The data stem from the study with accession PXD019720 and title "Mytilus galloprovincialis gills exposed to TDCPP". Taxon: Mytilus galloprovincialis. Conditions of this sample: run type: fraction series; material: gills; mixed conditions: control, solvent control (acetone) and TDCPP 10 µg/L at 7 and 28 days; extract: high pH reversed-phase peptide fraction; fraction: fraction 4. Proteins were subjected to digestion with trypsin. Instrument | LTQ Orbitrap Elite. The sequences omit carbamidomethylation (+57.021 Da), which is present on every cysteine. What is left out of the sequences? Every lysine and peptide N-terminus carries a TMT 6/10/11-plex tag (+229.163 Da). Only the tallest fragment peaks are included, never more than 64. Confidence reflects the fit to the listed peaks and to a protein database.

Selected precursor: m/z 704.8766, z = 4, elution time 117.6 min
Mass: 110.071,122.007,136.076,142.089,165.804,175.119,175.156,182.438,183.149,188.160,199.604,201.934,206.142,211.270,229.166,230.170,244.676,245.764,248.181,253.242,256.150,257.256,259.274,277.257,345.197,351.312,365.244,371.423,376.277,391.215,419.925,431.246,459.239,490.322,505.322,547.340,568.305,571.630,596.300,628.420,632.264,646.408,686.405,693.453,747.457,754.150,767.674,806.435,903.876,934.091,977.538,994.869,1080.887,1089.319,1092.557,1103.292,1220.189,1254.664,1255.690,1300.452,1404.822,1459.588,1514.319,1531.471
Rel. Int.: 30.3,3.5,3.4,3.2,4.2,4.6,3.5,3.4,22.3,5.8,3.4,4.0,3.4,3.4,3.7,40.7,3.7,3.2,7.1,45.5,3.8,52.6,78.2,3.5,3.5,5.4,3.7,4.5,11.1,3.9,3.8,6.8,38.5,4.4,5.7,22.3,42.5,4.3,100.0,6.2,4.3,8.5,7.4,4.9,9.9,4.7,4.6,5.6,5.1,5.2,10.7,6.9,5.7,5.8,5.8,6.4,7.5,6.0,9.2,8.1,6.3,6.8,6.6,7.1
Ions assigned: 376.277 y1 +K, 490.322 y2 +N, 547.340 y3 +G, 646.408 y4 +V, 747.457 y5 +T, 977.538 y7 +TE, 345.197 b1 +D, 459.239 b2 +N, 596.300 b3 +H, 806.435 b5 +PI, 431.246 a2, 568.305 a3, 110.071 H immonium, 230.170 tag ion
Leading candidate: DNHPIGPEFDKMTETVGNK (0.99)
Modified residues: only the fixed ones
Mass error: -0.4 ppm
Share of listed intensity explained: 44%
Bonds covered: 10 of 18
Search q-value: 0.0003
Protein's organism: Mytilus galloprovincialis